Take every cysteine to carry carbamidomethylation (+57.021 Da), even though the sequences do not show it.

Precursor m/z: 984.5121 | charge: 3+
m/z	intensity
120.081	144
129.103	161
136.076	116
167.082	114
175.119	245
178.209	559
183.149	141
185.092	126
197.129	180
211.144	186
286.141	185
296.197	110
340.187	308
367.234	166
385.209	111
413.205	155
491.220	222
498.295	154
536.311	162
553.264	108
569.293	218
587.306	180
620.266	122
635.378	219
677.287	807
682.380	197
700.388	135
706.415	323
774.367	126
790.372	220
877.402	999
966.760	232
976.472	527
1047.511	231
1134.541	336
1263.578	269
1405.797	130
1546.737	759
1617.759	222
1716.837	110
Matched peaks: 175.119 = y1 +R; 491.220 = y4 +SNN[+0.9840]; 620.266 = y5 +E; 677.287 = y6 +G; 790.372 = y7 +L; 877.402 = y8 +S; 976.472 = y9 +V; 1047.511 = y10 +A; 1134.541 = y11 +S; 1263.578 = y12 +E; 1546.737 = y15 +PSV; 1617.759 = y16 +A; 1716.837 = y17 +V; 286.141 = b3 +GLD; 385.209 = b4 +V; 587.306 = b6 +TT; 700.388 = b7 +L; 1405.797 = b14; 569.293 = b6-H2O; 682.380 = b7-H2O; 167.082 = PS-H2O internal; 183.149 = LP-CO internal; 185.092 = PS internal; 197.129 = PV internal; 211.144 = LP internal; 296.197 = PVV internal; 340.187 = PLE internal; 367.234 = PVVA internal; 413.205 = PSVE internal; 536.311 = PLEPV internal; 635.378 = PLEPVV internal
Interpretation: GLDVTTLPLEPVVAPSVESAVSLGESNN[+0.9840]R [very likely] or GLDVTTLPLEPVVAPSVESAVSLGESN[+0.9840]NR [long shot]
Calculated monoisotopic mass: 2950.5135 Da
Mass error: +0.3 ppm
Explained intensity: 81%
Bonds covered: 17 of 28
Neutral mass: 2950.514 Da
Order taken from the database: G1-D3, P8-V12, P15-V17, S26-N28

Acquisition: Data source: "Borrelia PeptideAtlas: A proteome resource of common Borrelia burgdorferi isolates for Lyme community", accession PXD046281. Sample from Borreliella burgdorferi. Sample conditions: run type: fraction series; strain: B31-5A4; extract: total proteome, high pH reversed-phase fractionation; fraction: fraction 2.